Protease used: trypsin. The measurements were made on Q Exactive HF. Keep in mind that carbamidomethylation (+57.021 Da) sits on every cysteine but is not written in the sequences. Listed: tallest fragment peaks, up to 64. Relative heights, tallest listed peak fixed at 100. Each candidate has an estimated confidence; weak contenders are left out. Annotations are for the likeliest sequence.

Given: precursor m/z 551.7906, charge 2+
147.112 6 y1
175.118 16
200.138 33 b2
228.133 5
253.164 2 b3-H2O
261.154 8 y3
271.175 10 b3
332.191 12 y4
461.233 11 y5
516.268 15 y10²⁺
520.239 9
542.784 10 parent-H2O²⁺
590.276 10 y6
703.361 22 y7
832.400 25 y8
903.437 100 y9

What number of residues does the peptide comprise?
11 residues long.

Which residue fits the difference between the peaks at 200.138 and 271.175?
The two peaks differ by 71.037; this matches alanine (A), residue mass 71.037.

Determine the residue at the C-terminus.
K (lysine).

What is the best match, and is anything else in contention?
1) AKAEIEEAGGK - confident, 99%

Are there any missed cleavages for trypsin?
1, after K2.

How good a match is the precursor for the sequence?
Referenced to the computed m/z of 551.7906, the error is 0.0 ppm.

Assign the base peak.
Peak at m/z 903.437, assigned y9: the last 9 residues (AEIEEAGGK), charge 1+.

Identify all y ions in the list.
y1, y3, y4, y5, y6, y7, y8, y9 and y10.